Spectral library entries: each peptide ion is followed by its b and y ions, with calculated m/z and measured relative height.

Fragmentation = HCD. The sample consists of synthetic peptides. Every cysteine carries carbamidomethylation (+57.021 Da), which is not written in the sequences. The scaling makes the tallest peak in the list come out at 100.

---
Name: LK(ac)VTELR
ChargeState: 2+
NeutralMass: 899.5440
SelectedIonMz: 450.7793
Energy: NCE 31
productMz: [175.119, 284.197, 288.203, 383.265, 394.237, 417.246, 518.293, 617.362, 787.467]
i: [7, 28, 20, 3, 6, 4, 35, 100, 38]
assignment: ["y1", "b2", "y2", "b3", "y6++", "y3", "y4", "y5", "y6"]

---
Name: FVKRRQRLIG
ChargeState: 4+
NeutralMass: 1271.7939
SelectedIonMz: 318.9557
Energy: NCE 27
productMz: [324.539, 342.893, 362.233, 375.916]
i: [2, 18, 2, 100]
assignment: ["b7+++", "y8+++", "b8+++", "y9+++"]

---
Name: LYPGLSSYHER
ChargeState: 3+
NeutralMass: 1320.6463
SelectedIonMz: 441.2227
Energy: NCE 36
productMz: [175.119, 221.114, 277.155, 302.646, 304.162, 346.162, 389.678, 441.220, 446.220, 474.730, 523.257, 604.284, 691.316, 778.348, 891.432, 948.453]
i: [43, 12, 6, 7, 24, 8, 18, 39, 4, 6, 5, 24, 41, 100, 20, 61]
assignment: ["y1", "y3++", "b2", "y4++", "y2", "y5++", "y6++", "y3", "y7++", "y8++", "y9++", "y4", "y5", "y6", "y7", "y8"]